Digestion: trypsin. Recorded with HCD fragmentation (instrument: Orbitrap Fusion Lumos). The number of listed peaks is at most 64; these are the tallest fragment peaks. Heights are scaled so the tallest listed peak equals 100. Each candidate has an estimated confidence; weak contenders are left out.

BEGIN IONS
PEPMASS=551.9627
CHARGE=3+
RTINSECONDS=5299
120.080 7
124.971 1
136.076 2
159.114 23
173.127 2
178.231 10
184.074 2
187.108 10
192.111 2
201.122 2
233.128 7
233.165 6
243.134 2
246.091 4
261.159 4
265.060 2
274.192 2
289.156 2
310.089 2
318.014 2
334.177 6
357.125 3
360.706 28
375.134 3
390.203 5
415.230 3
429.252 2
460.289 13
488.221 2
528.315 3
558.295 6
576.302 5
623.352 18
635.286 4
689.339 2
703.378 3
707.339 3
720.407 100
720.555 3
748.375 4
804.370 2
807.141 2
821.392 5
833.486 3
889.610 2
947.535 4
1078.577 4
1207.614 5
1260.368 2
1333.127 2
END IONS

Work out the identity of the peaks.
y2 +VR (274.192) | y4 +SV (460.289) | y5 +Y (623.352) | y6 +P (720.407) | y6^2+ (360.706) | y7 +I (833.486) | y8 +N (947.535) | y9 +M (1078.577) | y10 +E (1207.614) | b2 +SV (187.108) | b3 +F (334.177) | b5 +LE (576.302) | b6 +M (707.339) | b7 +N (821.392) | y6-NH3 (703.378) | b4-H2O (429.252) | b5-H2O (558.295) | b6-H2O (689.339) | b7-NH3 (804.370) | a2 (159.114) | internal-FL-CO (233.165) | internal-LE (243.134) | internal-MN (246.091) | internal-FL (261.159) | internal-EMN-H2O (357.125) | internal-EMN (375.134) | internal-FLE (390.203) | internal-LEMN (488.221) | F immonium (120.080) | Y immonium (136.076)

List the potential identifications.
SVFLEMNIPYSVVR (high)

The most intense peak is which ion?
m/z 720.407 is identified as y6, representing the last 6 residues (PYSVVR), charge 1+.

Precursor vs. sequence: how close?
The m/z calculates to 551.9605, so the error is +4.0 ppm.